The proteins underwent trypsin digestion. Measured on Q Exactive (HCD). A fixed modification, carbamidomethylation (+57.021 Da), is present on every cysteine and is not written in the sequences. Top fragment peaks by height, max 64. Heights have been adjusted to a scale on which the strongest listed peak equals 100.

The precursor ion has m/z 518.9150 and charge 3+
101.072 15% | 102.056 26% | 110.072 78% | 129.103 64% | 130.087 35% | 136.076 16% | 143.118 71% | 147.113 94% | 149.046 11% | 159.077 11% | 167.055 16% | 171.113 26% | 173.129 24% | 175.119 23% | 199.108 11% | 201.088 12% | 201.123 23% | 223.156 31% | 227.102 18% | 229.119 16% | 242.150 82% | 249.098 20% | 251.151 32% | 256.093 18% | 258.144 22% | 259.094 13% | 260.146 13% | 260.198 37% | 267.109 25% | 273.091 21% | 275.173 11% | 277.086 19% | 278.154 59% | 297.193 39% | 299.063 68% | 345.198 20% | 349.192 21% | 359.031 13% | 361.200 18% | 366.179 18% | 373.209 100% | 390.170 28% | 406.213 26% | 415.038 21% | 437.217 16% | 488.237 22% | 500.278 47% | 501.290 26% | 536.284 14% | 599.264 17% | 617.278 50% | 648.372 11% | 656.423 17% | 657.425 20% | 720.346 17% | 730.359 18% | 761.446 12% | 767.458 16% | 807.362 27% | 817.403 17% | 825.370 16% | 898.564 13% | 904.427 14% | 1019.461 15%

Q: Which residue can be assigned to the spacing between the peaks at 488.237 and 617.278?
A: The peaks are 129.041 apart, matching glutamate (E) with residue mass 129.043.

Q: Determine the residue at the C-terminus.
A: Lysine, i.e. K.

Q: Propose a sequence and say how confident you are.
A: AVEHVN[+0.9840]SSLEDPEK (99%)

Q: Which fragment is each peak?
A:
- 102.06: immonium E
- 110.07: immonium H
- 129.10: y1-H2O
- 130.09: y1-NH3
- 143.12: a2
- 147.11: y1
- 171.11: b2
- 258.14: y2-H2O
- 366.18: internal VEH
- 373.21: y3
- 437.22: b4
- 488.24: y4
- 536.28: b5
- 599.26: y5-H2O
- 617.28: y5
- 730.36: y6
- 807.36: b8-H2O
- 817.40: y7
- 825.37: b8
- 904.43: y8
- 1019.46: y9

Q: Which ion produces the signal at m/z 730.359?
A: m/z 730.359 is assigned as y6, that is, the last 6 residues (LEDPEK), charge 1+.

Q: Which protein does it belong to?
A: D-beta-hydroxybutyrate dehydrogenase, mitochondrial (BDH1, Q5ZJZ5, Gallus gallus), residues 119 to 132; it is shared, with other genes numbering 1.